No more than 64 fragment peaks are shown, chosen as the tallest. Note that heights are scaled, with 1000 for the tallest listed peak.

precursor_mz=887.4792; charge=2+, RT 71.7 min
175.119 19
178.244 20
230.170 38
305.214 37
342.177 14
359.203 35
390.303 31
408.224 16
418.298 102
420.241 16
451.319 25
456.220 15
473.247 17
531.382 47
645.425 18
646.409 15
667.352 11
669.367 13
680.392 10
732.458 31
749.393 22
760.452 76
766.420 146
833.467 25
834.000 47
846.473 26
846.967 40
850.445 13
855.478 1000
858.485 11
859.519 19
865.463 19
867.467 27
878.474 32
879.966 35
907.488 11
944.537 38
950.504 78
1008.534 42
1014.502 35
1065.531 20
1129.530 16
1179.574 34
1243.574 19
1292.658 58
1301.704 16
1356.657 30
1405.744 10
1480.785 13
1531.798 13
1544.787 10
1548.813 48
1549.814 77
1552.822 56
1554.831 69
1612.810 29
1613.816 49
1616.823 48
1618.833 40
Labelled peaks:
175.119 y1
359.203 y3
473.247 y4
669.367 y6
766.420 y7
867.467 y8
1014.502 y9
1129.530 y10
1243.574 y11
1356.657 y12
418.298 b1
531.382 b2
645.425 b3
760.452 b4
907.488 b5
1008.534 b6
1301.704 b9
342.177 y3-17
456.220 y4-17
749.393 y7-17
850.445 y8-17
950.504 y9-64
1065.531 y10-64
1179.574 y11-64
1292.658 y12-64
944.537 b6-64
390.303 a1
732.458 a4
855.478 precursor-64^2+
878.474 precursor-18^2+
408.224 internal-PPVN
305.214 intact tag
Match: (tmtpro)-LLNDM(ox)TPPVNPSR, 0.99
Modifications: a TMTpro tag on the N-terminus and oxidation on M5 | Formula: C70[13C]7H129N19[15N]2O24S | Error: +1.3 ppm | Cleavages seen: 10 of 12 | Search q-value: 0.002 | Protein: Calnexin (CANX, P27824) | Position in protein: 262-274 | Species: Homo sapiens | Peptide ends: one end was not made by the enzyme | Order not fixed by the main ion series: P8-V9, P11-S12

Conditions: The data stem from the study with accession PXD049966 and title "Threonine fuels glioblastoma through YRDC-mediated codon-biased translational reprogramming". The material is from Homo sapiens. Cell pellets lysed in NP-40 buffer with protease and phosphatase inhibitors; 50 µg protein trypsin-digested, TMTpro labelled, fractionated, and analysed on an Orbitrap Fusion Lumos with MS2 acquisition. Recorded for this sample: strain: GSC456; material: glioblastoma stem cells; health: glioblastoma; fraction: 04. The proteins had been digested by trypsin. Fragmentation by HCD; spectra measured on Orbitrap Fusion Lumos.